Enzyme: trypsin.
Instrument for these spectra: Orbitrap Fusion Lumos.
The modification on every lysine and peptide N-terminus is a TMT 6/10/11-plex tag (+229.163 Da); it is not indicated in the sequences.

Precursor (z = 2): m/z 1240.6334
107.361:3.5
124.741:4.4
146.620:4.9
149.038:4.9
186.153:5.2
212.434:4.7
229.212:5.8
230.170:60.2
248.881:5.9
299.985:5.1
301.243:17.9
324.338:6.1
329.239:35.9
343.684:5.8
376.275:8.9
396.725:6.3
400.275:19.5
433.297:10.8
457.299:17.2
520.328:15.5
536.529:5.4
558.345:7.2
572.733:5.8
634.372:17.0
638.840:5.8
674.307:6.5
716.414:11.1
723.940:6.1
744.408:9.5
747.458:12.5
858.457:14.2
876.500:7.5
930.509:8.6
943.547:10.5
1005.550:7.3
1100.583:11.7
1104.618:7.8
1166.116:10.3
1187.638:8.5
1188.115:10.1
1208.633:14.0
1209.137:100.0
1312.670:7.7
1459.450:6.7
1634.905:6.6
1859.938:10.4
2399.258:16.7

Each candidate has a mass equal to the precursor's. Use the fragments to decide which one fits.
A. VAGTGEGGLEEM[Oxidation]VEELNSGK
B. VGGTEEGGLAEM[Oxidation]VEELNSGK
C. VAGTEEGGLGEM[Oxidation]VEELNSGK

A.

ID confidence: near certain
Peak annotations: whole tag = 230.170, a1 = 301.243, b1 = 329.239, y1 = 376.275, b2 = 400.275, y2 = 433.297, b3 = 457.299, y3 = 520.328, b4 = 558.345, y4 = 634.372, a6 = 716.414, b6 = 744.408, y5 = 747.458, b8 = 858.457, y6 = 876.500, y7 = 1005.550, b10 = 1100.583, y8 = 1104.618, precursor-CH4SO++ = 1208.633